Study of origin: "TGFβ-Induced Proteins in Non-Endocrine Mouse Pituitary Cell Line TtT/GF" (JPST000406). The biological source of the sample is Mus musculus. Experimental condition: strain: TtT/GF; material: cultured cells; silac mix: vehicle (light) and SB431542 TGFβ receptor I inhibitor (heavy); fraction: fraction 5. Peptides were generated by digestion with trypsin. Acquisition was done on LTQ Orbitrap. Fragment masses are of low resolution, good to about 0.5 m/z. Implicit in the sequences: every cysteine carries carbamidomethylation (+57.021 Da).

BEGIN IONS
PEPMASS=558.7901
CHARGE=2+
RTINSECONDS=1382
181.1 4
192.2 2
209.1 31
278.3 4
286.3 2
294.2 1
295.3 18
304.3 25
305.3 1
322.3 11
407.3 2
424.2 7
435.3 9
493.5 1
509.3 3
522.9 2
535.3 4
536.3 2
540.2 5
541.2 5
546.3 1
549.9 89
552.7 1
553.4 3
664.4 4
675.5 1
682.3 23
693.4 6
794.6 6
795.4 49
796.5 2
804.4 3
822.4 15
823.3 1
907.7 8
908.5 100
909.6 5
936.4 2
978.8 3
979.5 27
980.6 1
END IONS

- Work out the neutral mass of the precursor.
  Using (m/z − 1.00728) × 2, the mass is 1115.566 Da.

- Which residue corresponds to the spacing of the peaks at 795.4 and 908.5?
  A gap of 113.1 fits leucine or isoleucine (L/I), residue mass 113.1.

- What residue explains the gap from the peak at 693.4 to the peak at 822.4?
  Measured gap 129.0 versus residue mass 129.0: a match to glutamate (E).

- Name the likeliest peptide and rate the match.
  HALLEEENR[Label:13C(6)] (firm)

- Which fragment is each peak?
  y7	908.5
prec-H2O++	549.9
y6	795.4
b2	209.1
y8	979.5
b3-H2O	304.3
y5	682.3
y2	295.3
b7	822.4
b3	322.3
b4	435.3
y3	424.2
b6	693.4
y7 isotope	909.6
y2-NH3	278.3
y4-H2O	535.3
y5-H2O	664.4
b7-H2O	804.4
y4	553.4
y6 isotope	796.5
b8	936.4
y8 isotope	980.6
b7 isotope	823.3
b5-H2O	546.3
a3	294.2

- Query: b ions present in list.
  b2, b3, b4, b6, b7 and b8.

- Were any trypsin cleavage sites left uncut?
  Zero.